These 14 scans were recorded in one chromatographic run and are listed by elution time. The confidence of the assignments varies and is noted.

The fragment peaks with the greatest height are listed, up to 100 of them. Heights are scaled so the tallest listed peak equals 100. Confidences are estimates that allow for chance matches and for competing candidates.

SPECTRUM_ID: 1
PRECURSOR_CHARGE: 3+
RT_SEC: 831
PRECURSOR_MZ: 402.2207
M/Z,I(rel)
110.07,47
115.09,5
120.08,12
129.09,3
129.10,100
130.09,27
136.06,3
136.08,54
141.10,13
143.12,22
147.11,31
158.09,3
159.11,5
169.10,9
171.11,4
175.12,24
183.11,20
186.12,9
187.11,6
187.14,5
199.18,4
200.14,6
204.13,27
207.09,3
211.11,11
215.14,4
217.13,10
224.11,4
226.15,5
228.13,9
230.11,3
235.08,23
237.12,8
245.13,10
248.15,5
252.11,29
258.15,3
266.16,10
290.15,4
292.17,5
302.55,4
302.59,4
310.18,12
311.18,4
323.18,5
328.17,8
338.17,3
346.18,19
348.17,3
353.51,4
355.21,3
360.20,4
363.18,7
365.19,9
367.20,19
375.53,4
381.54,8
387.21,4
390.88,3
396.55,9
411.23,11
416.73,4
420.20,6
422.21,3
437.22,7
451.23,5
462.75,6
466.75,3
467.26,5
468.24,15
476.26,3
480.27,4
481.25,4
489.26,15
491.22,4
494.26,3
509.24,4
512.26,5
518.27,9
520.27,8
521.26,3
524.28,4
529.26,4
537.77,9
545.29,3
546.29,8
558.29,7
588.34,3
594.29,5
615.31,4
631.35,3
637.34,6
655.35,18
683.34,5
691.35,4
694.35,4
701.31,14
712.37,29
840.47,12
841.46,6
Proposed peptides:
  LNHK(cam)PFTYK (low)
  LNH(cam)KPFTYK (very low)
These differ only in where the modification sits.
Peak annotations (top candidate):
110.07 H immonium
120.08 F immonium
129.10 y1-H2O
130.09 y1-NH3
136.08 Y immonium
147.11 y1
200.14 a2
211.11 b2-NH3
228.13 b2
292.17 y2-H2O
310.18 y2
328.17 y5²⁺
346.18 int PFT
348.17 b3-NH3
365.19 b3
396.55 parent-NH3³⁺
411.23 y3
437.22 int NHK(cam)
480.27 y7-H2O²⁺
489.26 y7²⁺
509.24 int PFTY
521.26 b8-NH3²⁺
537.77 y8-NH3²⁺
546.29 y8²⁺
558.29 y4
637.34 y5-H2O
655.35 y5
840.47 y6

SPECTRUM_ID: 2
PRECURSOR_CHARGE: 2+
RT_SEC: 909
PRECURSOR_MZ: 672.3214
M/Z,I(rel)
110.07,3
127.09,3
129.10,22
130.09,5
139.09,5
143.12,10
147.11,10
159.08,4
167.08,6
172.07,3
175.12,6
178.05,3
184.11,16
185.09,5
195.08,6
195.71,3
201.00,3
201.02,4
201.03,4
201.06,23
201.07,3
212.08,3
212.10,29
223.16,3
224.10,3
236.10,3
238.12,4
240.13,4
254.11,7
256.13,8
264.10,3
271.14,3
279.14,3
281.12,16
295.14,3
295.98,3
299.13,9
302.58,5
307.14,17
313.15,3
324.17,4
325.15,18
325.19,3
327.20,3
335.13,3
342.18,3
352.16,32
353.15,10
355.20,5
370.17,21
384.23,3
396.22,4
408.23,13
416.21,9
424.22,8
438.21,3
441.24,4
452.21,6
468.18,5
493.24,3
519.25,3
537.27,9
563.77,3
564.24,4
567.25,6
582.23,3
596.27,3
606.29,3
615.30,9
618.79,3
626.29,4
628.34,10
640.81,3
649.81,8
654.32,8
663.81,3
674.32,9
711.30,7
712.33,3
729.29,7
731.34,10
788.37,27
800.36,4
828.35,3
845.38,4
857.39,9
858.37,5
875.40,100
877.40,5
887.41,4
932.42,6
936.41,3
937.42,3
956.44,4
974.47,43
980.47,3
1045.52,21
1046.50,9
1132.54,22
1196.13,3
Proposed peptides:
  (cam)-GPSAVSGGHEGGFK (medium)
Peak annotations:
110.07 H immonium
129.10 y1-H2O
130.09 y1-NH3
147.11 y1
159.08 int SA
167.08 int PS-H2O
184.11 a2
185.09 int PS
212.10 b2
238.12 int PSA-H2O
256.13 int PSA
271.14 a3
281.12 b3-H2O
299.13 b3
342.18 a4
352.16 b4-H2O
355.20 int PSAV
370.17 b4
408.23 y4
438.21 y9²⁺
519.25 y5-H2O
537.27 y5
606.29 y13-H2O²⁺
615.30 y13²⁺
663.81 parent-NH3²⁺
674.32 y6
731.34 y7
788.37 y8
857.39 y9-H2O
858.37 y9-NH3
875.40 y9
936.41 b10
937.42 b10 isotope
956.44 y10-H2O
974.47 y10
1045.52 y11
1132.54 y12

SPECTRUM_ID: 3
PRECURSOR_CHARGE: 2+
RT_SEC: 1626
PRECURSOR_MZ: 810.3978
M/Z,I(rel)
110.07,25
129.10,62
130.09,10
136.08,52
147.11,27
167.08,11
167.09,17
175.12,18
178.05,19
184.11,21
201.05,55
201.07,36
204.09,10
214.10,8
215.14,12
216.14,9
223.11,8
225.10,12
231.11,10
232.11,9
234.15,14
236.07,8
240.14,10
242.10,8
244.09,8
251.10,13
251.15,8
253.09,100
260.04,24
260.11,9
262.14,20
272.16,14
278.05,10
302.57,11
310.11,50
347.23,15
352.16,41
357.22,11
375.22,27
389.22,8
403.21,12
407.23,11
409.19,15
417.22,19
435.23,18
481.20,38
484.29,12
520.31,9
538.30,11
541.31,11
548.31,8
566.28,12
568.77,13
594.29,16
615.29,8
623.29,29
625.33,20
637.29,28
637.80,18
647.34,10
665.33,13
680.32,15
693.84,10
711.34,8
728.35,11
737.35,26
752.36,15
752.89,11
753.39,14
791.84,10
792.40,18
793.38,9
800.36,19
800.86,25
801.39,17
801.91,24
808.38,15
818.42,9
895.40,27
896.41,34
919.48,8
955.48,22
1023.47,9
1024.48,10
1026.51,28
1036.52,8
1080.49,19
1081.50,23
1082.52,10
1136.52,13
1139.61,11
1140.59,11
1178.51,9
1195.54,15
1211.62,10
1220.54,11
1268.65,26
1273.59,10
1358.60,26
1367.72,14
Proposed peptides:
  DHVEIAH(cam)NYHLSK (very low)
  DHVEIAHNYH(cam)LSK (very low)
These differ only in where the modification sits.
Peak annotations (top candidate):
110.07 H immonium
129.10 y1-H2O
130.09 y1-NH3
136.08 Y immonium
147.11 y1
216.14 y2-H2O
225.10 a2
234.15 y2
253.09 b2
347.23 y3
352.16 b3
481.20 b4
484.29 y4
568.77 b9²⁺
594.29 b5
637.29 b10²⁺
647.34 y5
665.33 b6
693.84 b11²⁺
728.35 b12-H2O²⁺
737.35 b12²⁺
752.89 y12²⁺
753.39 y12²⁺ isotope
801.39 parent-H2O²⁺
801.91 parent-NH3²⁺
955.48 y7
1026.51 y8
1136.52 b9
1139.61 y9
1268.65 y10
1273.59 b10
1367.72 y11

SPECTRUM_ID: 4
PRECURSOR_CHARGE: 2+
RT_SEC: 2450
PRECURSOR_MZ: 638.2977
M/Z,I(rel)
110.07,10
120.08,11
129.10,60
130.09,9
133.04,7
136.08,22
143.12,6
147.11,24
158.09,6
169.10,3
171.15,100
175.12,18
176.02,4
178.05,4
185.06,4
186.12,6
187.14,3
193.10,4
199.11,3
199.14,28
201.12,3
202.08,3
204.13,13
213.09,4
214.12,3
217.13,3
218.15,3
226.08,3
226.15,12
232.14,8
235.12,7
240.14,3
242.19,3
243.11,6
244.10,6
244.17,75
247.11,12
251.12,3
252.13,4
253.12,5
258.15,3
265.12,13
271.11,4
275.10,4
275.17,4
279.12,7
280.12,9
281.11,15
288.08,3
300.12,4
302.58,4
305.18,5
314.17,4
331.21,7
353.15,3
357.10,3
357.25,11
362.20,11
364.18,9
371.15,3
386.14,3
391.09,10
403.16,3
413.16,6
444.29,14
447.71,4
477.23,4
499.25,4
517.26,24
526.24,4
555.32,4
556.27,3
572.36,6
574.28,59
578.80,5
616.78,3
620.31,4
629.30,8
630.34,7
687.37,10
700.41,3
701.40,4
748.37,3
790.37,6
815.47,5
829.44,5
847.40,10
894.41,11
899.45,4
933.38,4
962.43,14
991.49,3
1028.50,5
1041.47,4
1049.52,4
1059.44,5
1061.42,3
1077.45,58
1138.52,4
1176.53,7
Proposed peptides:
  VVDDC(cam)LPD(cam)SAK (medium)
Peak annotations:
129.10 y1-H2O
130.09 y1-NH3
133.04 C(cam) immonium
147.11 y1
171.15 a2
199.14 b2
201.12 y2-NH3
218.15 y2
305.18 y3
314.17 b3
391.09 int DDC(cam)
477.23 y4
556.27 y5-H2O
574.28 y5
629.30 parent-H2O²⁺
687.37 y6
847.40 y7
962.43 y8
1059.44 y9-H2O
1077.45 y9
1176.53 y10

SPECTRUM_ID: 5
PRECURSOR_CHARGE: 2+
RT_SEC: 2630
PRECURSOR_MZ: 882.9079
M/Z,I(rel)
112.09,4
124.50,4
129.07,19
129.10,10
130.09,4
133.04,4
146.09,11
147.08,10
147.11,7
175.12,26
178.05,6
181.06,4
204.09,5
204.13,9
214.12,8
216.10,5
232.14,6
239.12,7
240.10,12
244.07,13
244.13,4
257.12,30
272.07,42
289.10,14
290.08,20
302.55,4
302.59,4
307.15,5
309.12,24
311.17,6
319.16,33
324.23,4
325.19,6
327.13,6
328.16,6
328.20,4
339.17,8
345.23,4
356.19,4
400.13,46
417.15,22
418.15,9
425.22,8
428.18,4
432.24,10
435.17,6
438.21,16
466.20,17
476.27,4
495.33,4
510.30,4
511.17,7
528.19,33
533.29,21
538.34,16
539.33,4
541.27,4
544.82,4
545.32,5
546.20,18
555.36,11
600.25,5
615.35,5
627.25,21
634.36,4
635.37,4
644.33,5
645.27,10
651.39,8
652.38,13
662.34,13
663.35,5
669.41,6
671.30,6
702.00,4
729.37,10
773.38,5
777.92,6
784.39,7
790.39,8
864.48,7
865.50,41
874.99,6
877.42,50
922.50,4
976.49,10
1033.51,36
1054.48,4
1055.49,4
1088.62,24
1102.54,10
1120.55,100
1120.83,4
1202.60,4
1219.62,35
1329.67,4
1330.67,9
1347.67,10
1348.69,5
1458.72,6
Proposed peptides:
  EC(cam)QQVSGVSQETID(cam)K (medium)
Peak annotations:
129.10 y1-H2O
130.09 y1-NH3
133.04 C(cam) immonium
147.11 y1
216.10 int SQ
244.13 int VSG
257.12 int QQ
272.07 b2-H2O
289.10 int C(cam)Q
290.08 b2
319.16 y2
356.19 int QQV
400.13 b3-H2O
417.15 int C(cam)QQ
432.24 y3
528.19 b4-H2O
533.29 y4
546.20 b4
627.25 b5-H2O
644.33 y5-H2O
645.27 b5
662.34 y5
729.37 y13-H2O²⁺
790.39 y6
877.42 y7
976.49 y8
1033.51 y9
1102.54 y10-H2O
1120.55 y10
1219.62 y11
1329.67 y12-H2O
1347.67 y12

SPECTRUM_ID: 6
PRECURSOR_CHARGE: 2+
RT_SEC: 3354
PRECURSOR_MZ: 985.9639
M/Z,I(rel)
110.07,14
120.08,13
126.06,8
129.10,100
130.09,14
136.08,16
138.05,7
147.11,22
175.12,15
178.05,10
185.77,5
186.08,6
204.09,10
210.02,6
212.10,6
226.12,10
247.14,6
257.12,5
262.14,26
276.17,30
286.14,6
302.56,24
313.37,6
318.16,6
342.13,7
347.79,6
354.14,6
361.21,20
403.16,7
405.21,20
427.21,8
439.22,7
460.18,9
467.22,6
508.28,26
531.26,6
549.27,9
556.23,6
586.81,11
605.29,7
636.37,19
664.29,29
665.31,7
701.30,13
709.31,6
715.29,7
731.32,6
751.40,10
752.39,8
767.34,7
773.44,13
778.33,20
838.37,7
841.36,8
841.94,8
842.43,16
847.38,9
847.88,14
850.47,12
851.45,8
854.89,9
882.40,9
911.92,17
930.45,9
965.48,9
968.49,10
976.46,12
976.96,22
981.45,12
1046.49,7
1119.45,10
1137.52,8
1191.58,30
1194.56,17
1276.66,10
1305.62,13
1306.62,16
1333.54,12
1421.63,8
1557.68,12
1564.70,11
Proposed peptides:
  FKEGSDNPEDVDKFVDK isolated at M+2 (high)
Peak annotations:
120.08 F immonium
129.10 y1-H2O
130.09 y1-NH3
147.11 y1
212.10 int NP
247.14 int FV
262.14 y2
276.17 b2
342.13 int PED
361.21 y3
405.21 b3
508.28 y4
531.26 b5-H2O
549.27 b5
636.37 y5
664.29 b6
731.32 b13²⁺
751.40 y6
778.33 b7
838.37 y15-H2O²⁺
847.38 y15²⁺
847.88 y15²⁺ isotope
850.47 y7
911.92 b16²⁺
965.48 y8
976.46 parent-NH3²⁺
976.96 parent-NH3²⁺ isotope
1119.45 b10
1191.58 y10
1305.62 y11
1306.62 y11 isotope
1333.54 b12
1564.70 y14

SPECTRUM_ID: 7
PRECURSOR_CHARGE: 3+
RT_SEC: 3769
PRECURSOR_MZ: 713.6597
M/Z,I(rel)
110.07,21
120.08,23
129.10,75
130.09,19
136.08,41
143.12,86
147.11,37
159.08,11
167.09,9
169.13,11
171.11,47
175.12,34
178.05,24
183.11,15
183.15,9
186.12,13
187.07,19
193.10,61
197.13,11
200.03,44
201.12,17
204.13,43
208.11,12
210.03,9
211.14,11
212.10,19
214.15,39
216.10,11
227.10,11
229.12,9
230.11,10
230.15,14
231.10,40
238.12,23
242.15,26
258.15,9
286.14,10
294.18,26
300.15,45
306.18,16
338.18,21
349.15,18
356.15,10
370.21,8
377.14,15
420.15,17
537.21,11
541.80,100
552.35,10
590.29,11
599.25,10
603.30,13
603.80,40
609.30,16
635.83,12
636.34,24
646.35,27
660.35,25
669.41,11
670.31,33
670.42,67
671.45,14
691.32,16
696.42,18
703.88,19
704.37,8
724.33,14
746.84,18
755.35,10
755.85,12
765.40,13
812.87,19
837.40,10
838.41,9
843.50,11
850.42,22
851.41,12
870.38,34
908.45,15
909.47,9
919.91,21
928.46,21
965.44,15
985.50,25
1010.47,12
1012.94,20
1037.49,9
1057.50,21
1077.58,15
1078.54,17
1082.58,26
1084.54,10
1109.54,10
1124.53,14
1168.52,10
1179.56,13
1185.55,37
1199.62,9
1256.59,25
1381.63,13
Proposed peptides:
  LGEVDDQSDTLDNRFNDGK isolated at M+1 (high)
Peak annotations:
120.08 F immonium
129.10 y1-H2O
130.09 y1-NH3
143.12 a2
147.11 y1
171.11 b2
186.12 y2-H2O
204.13 y2
286.14 int GEV
300.15 b3
377.14 int FND
590.29 y10²⁺
691.32 y12²⁺
746.84 y13-NH3²⁺
755.35 y13²⁺
755.85 y13²⁺ isotope
812.87 y14²⁺
850.42 y7
870.38 y15²⁺
919.91 y16²⁺
965.44 y8
1012.94 y18²⁺
1381.63 y12

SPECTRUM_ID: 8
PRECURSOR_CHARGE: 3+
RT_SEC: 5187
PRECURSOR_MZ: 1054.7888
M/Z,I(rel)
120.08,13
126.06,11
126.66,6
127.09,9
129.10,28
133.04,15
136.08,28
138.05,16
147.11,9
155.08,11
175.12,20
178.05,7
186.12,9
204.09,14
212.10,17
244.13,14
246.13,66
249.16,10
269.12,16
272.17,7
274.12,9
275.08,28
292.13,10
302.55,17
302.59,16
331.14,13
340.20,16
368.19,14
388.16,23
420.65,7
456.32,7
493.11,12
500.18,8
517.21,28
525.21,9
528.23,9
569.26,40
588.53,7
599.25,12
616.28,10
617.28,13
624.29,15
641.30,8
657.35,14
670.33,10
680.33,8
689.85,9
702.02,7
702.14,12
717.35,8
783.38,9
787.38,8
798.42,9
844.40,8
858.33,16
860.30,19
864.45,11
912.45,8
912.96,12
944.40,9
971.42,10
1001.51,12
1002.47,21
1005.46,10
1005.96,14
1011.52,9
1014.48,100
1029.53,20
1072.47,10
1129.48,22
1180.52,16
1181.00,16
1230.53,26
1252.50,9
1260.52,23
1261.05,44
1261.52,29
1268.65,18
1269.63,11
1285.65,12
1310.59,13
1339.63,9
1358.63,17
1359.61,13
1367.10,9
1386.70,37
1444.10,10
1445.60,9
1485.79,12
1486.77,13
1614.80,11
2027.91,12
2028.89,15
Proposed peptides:
  C(cam)IGPNVC(cam)GC(cam)DPGWTLDKTGTIC(cam)EPHC(cam)R isolated at M+2 (high)
Peak annotations:
133.04 a1
175.12 y1
246.13 a2
269.12 int GPN
274.12 b2
331.14 b3
368.19 int GPNV
493.11 int C(cam)GC(cam)D
525.21 b5-NH3
528.23 y8-NH3²⁺
569.26 y4
624.29 b6-NH3
641.30 b6
844.40 y14²⁺
858.33 y6
971.42 y7
1005.46 y17-H2O²⁺
1005.96 y17-NH3²⁺
1014.48 y17²⁺
1072.47 y8
1129.48 y9
1180.52 y20²⁺
1230.53 y10
1260.52 y21²⁺
1358.63 y11
1367.10 y23²⁺
1444.10 y25²⁺
2027.91 y17

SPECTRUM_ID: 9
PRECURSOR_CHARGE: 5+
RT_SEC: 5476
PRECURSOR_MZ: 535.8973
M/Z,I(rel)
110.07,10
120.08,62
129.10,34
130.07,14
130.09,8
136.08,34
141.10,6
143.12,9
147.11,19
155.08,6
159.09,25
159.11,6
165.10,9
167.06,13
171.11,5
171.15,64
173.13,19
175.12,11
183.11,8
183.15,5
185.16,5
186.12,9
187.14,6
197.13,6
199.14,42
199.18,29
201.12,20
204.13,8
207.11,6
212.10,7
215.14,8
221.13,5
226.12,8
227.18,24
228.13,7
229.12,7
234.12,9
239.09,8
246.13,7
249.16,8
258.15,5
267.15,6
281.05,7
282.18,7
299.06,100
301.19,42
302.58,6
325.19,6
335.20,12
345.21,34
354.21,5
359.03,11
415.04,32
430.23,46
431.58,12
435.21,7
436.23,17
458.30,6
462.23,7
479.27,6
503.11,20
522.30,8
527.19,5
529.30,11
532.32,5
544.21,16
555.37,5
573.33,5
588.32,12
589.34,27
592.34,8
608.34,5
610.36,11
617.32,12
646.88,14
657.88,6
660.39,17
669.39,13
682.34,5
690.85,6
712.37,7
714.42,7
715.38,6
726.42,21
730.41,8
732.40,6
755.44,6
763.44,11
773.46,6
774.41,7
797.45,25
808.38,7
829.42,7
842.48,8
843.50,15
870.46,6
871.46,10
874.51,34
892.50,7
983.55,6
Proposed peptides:
  VVISRPTGPSGQGNLDISVAGPNIPTK isolated at M+1 (fairly high)
Peak annotations:
129.10 y1-H2O
130.09 y1-NH3
147.11 y1
171.15 a2
199.14 b2
335.20 y6²⁺
345.21 y3
669.39 y6
726.42 y7
732.40 b15²⁺
797.45 y8
983.55 y10

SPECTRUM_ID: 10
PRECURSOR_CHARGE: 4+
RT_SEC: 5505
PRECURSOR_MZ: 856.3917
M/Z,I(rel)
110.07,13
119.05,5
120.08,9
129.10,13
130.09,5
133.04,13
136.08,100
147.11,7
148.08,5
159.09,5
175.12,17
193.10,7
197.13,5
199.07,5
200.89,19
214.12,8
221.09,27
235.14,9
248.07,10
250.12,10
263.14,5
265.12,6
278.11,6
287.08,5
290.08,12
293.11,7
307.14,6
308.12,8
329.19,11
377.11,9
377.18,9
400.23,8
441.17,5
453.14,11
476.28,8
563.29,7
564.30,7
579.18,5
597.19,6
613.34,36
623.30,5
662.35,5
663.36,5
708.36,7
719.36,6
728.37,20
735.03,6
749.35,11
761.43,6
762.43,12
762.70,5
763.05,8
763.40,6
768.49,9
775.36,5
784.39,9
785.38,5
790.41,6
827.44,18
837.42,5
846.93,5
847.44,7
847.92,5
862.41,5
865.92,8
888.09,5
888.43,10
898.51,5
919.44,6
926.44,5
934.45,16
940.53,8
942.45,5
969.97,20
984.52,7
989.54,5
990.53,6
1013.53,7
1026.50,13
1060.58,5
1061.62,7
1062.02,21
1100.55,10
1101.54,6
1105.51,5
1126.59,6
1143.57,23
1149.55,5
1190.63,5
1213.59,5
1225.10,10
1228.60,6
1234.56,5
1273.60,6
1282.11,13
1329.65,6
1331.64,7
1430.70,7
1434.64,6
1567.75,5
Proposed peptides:
  YGSC(cam)EYVNYYAIAHYHTTQC(cam)LVDHTTVR isolated at M+1 (high)
Peak annotations:
110.07 H immonium
133.04 C(cam) immonium
136.08 Y immonium
175.12 y1
193.10 a2
214.12 int VN
221.09 b2
235.14 int YV-CO
248.07 int SC(cam)
250.12 int NY-CO
263.14 int YV
265.12 int EY-CO
278.11 int NY
290.08 int C(cam)E
293.11 int EY
308.12 b3
377.11 int SC(cam)E
377.18 int YVN
453.14 int C(cam)EY
476.28 y4
579.18 b5-H2O
597.19 b5
613.34 y5
623.30 y15³⁺
708.36 y18³⁺
728.37 y6
762.70 y19³⁺
784.39 y13²⁺
827.44 y7
865.92 y14²⁺
888.09 y22³⁺
888.43 y22³⁺ isotope
934.45 y15²⁺
940.53 y8
942.45 y23³⁺
969.97 y16²⁺
1026.50 y17²⁺
1062.02 y18²⁺
1100.55 y9
1143.57 y19²⁺
1225.10 y20²⁺
1228.60 y10
1273.60 y21-NH3²⁺
1282.11 y21²⁺
1329.65 y11
1331.64 y22²⁺
1430.70 y12
1567.75 y13

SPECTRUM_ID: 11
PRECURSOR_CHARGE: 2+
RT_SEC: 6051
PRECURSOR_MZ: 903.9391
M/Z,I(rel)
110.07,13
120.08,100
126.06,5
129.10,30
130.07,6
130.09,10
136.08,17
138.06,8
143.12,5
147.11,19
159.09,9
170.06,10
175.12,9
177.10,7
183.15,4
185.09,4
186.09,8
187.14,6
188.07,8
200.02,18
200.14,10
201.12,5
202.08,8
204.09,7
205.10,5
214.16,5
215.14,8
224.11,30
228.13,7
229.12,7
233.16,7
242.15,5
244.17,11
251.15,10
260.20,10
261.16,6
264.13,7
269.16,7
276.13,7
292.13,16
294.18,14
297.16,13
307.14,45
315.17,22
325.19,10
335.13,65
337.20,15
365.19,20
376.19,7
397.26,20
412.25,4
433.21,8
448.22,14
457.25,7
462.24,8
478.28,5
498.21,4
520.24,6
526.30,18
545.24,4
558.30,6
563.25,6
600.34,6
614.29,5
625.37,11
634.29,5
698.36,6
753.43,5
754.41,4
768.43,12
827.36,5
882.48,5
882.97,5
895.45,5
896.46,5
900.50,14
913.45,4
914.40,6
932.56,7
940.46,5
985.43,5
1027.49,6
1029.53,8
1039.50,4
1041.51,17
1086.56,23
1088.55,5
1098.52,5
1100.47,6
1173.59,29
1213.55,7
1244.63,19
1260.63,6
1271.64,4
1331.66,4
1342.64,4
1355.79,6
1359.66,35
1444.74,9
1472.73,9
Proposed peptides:
  (carb)-SGFIDASGEFQVEHIK (fairly high)
Peak annotations:
110.07 H immonium
120.08 F immonium
129.10 y1-H2O
130.09 y1-NH3
147.11 y1
170.06 b2-H2O
177.10 int GF-CO
188.07 b2
200.14 int QV-CO
201.12 int ID-CO
205.10 int GF
228.13 int QV
229.12 int ID
233.16 int FI-CO
251.15 int HI
260.20 y2
261.16 int FI
276.13 int FQ
307.14 a3
335.13 b3
376.19 int FID
397.26 y3
433.21 int GFID
448.22 b4
526.30 y4
545.24 b5-H2O
563.25 b5
625.37 y5
634.29 b6
753.43 y6
882.48 y7-H2O
900.50 y7
1029.53 y8
1086.56 y9
1173.59 y10
1244.63 y11
1342.64 y12-NH3
1359.66 y12
1472.73 y13

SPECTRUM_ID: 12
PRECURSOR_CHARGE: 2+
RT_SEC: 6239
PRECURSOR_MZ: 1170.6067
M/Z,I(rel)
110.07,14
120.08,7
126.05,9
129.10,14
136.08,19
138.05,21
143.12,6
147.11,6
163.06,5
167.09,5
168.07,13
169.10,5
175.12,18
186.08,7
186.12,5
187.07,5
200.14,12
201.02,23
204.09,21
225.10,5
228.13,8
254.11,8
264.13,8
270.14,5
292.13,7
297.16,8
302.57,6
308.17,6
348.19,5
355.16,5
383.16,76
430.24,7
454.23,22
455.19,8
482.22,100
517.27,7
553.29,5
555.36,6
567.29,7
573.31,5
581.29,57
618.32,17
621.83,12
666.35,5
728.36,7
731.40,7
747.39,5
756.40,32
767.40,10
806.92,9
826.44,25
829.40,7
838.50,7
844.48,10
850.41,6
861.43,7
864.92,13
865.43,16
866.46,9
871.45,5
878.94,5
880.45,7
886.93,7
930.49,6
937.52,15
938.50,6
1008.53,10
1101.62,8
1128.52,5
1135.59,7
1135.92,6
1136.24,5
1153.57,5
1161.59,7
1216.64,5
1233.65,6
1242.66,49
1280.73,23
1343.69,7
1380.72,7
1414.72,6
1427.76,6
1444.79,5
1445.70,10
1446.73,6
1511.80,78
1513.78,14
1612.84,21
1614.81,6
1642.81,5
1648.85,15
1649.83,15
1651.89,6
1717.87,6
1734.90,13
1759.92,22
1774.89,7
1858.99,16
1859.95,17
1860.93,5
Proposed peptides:
  VN(-nh3)GEVVFTPATPHAAVTVYTQR (medium)
Peak annotations:
110.07 H immonium
120.08 F immonium
136.08 Y immonium
169.10 a2
175.12 y1
187.07 int GE
254.11 b3
270.14 int TPA
348.19 int VFT
355.16 a4
383.16 b4
454.23 a5
482.22 b5
567.29 y4
581.29 b6
621.83 y11²⁺
666.35 y5
728.36 b7
747.39 y14-H2O²⁺
756.40 y14²⁺
767.40 y6
806.92 y15²⁺
829.40 b8
866.46 y7
871.45 y16-H2O²⁺
878.94 b18-NH3²⁺
880.45 y16²⁺
937.52 y8
1008.53 y9
1161.59 parent-H2O²⁺
1242.66 y11
1343.69 y12
1414.72 y13
1511.80 y14
1612.84 y15
1759.92 y16
1858.99 y17

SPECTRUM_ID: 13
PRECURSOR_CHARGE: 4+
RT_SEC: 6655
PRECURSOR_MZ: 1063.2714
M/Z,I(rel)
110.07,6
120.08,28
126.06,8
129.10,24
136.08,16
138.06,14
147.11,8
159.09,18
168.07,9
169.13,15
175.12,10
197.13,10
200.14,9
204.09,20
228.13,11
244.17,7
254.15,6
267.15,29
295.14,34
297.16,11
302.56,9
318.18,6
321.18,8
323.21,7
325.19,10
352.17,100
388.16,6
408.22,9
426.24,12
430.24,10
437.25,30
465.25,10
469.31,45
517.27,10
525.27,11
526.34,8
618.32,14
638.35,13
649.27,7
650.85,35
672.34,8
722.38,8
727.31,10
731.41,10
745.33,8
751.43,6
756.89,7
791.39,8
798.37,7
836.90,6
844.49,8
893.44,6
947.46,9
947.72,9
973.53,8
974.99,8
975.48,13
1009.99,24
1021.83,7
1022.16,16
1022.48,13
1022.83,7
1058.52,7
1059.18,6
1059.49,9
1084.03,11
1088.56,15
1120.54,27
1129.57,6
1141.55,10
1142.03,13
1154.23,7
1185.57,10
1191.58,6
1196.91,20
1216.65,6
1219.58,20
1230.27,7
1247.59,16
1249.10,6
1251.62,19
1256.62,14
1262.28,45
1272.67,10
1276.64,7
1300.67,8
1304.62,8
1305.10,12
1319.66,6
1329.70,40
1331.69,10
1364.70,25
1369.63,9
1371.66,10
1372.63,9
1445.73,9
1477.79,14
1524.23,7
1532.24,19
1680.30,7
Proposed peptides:
  FFGLPVGATPAQPTKENPDDFAYLC(cam)PDGTRVPVTGTPC(cam)R isolated at M+1 (fairly high)
Peak annotations:
120.08 F immonium
136.08 Y immonium
175.12 y1
228.13 int VGA
254.15 int PVG
267.15 a2
295.14 b2
297.16 int PAQ
318.18 int FGL
325.19 int PVGA
352.17 b3
437.25 a4
465.25 b4
650.85 y12²⁺
756.89 y14²⁺
836.90 y15²⁺
893.44 y16²⁺
974.99 y17²⁺
975.48 b19-H2O²⁺
1021.83 y27³⁺
1022.16 y27³⁺ isotope
1058.52 parent-H2O⁴⁺
1084.03 y19²⁺
1120.54 y30³⁺
1141.55 y20²⁺
1154.23 y31³⁺
1196.91 y33³⁺
1247.59 y22²⁺
1262.28 y35³⁺
1300.67 y12
1304.62 y23²⁺
1532.24 y27²⁺
1680.30 y30²⁺

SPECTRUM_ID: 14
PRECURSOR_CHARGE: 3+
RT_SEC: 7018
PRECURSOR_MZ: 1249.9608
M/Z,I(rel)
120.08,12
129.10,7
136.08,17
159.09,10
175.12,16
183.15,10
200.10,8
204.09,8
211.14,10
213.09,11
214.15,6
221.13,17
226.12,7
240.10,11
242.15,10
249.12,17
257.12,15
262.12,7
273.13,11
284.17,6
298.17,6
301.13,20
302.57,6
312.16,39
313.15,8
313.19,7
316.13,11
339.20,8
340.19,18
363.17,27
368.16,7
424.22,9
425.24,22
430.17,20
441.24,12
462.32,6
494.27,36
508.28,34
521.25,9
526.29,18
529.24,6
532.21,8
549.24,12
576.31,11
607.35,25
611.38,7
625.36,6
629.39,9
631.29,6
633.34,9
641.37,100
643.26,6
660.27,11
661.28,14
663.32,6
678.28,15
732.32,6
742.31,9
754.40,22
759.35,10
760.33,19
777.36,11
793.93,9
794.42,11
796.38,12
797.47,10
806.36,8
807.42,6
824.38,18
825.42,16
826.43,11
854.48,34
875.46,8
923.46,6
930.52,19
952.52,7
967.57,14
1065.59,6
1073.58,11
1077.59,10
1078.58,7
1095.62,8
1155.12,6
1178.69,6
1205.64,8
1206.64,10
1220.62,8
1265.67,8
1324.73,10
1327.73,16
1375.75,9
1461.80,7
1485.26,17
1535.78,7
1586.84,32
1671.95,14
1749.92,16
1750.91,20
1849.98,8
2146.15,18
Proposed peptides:
  TFNWEVPLETGYYPSLVYPNGLQFPTRPNFAK isolated at M+2 (fairly high)
Peak annotations:
120.08 F immonium
129.10 y1-H2O
136.08 Y immonium
159.09 W immonium
221.13 a2
249.12 b2
298.17 int PSL
340.19 int PLE
363.17 b3
430.17 int NWE
521.25 a4
529.24 int NWEV
532.21 b4-NH3
549.24 b4
576.31 y5
660.27 b5-H2O
678.28 b5
759.35 b6-H2O
760.33 b6-NH3
777.36 b6
793.93 y14²⁺
794.42 y14²⁺ isotope
875.46 y15²⁺
930.52 y8
1073.58 y19²⁺
1077.59 y9
1155.12 y20²⁺
1205.64 y10
1206.64 y10 isotope
1375.75 y12
1485.26 y26²⁺
1586.84 y14
1749.92 y15
2146.15 y19

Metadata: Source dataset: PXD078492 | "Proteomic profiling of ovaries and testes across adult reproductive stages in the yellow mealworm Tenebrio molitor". Taxonomy: Tenebrio molitor. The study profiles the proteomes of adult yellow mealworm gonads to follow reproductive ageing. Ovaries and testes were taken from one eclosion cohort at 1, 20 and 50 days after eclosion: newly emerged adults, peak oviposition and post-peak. Proteolysis: trypsin. Fragmentation was carried out by HCD, with Q Exactive HF as the instrument.